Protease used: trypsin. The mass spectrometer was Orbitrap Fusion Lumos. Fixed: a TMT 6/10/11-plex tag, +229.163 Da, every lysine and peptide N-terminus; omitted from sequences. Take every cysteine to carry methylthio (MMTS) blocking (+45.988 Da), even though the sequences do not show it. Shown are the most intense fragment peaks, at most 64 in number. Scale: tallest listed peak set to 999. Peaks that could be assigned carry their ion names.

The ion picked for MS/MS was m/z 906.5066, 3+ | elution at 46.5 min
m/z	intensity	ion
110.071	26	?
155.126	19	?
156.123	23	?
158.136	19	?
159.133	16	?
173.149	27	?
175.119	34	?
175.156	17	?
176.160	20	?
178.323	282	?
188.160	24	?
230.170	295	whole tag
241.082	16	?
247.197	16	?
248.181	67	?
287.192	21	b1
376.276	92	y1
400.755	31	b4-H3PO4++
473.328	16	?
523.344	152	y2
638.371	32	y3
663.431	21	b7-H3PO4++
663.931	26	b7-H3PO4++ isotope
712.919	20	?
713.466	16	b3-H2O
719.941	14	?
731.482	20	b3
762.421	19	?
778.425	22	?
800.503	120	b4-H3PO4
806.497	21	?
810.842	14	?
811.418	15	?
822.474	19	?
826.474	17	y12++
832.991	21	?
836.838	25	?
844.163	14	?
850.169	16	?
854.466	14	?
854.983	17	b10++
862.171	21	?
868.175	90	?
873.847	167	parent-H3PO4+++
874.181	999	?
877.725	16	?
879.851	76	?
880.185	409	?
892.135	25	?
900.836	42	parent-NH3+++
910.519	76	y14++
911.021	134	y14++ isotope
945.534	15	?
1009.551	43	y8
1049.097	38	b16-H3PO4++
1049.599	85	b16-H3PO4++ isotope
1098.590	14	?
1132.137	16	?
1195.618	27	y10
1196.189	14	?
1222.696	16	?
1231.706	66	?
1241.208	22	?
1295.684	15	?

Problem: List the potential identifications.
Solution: GSKS(+79.97)PAKVGEGGSGIDFK - almost certain, 98%

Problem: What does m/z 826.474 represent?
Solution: That peak, m/z 826.474, is y12++: the last 12 residues (KVGEGGSGIDFK), charge 2+.

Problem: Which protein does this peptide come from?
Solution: E3 ubiquitin-protein ligase HUWE1 (Huwe1, Q7TMY8), residues 3554 to 3571.

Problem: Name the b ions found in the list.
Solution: b1, b3 and b10.